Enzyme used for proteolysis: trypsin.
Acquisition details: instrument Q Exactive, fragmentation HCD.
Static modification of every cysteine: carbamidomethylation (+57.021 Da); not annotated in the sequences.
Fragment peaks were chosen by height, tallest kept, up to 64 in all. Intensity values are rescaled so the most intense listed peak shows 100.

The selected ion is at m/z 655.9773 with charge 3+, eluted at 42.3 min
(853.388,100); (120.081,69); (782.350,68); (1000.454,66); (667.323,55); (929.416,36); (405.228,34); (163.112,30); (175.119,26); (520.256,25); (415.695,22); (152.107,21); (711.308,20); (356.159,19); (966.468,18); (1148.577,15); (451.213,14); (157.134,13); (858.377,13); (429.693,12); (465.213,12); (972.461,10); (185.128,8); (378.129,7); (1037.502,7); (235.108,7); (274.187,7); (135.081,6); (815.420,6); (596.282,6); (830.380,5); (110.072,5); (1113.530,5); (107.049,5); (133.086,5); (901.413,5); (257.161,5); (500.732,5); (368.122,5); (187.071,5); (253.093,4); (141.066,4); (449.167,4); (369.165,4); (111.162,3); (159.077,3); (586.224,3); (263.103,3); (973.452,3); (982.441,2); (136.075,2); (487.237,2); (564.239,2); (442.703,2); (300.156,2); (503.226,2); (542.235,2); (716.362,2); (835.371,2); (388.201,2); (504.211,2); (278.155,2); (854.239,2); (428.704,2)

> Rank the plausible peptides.
1) FK[+68.0262]DHDFAAIADFDMVR [near certain]

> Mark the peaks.
| m/z | ion |
|---|---|
| 110.072 | immonium H |
| 120.081 | immonium F |
| 157.134 | int. AI-CO |
| 159.077 | int. AD-CO |
| 175.119 | y1 |
| 185.128 | int. AI |
| 187.071 | int. AD |
| 235.108 | int. DF-CO |
| 253.093 | int. DH |
| 257.161 | y2-NH3 |
| 263.103 | int. DF |
| 274.187 | y2 |
| 300.156 | int. IAD |
| 356.159 | b5 2+ |
| 368.122 | int. DHD |
| 378.129 | int. DFD |
| 388.201 | y3-NH3 |
| 405.228 | y3 |
| 429.693 | b6 2+ |
| 449.167 | int. ADFD |
| 465.213 | b7 2+ |
| 500.732 | b8 2+ |
| 503.226 | y4-NH3 |
| 520.256 | y4 |
| 564.239 | int. K[+68.0262]DHD |
| 596.282 | b4 |
| 667.323 | y5 |
| 711.308 | b5 |
| 782.350 | y6 |
| 830.380 | a6 |
| 835.371 | y7-H2O |
| 853.388 | y7 |
| 858.377 | b6 |
| 901.413 | y15-NH3 2+ |
| 929.416 | b7 |
| 966.468 | y8 |
| 972.461 | a8 |
| 982.441 | b8-H2O |
| 1000.454 | b8 |
| 1037.502 | y9 |
| 1113.530 | b9 |

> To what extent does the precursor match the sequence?
Theory gives m/z 655.9770; the error is then +0.5 ppm.

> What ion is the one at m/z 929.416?
mz=929.416; ion=b7; description=the first 7 residues (FKDHDFA), charge 1+

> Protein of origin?
Purine nucleoside phosphorylase DeoD-type (deoD, P0ABP9), residues 121 to 136.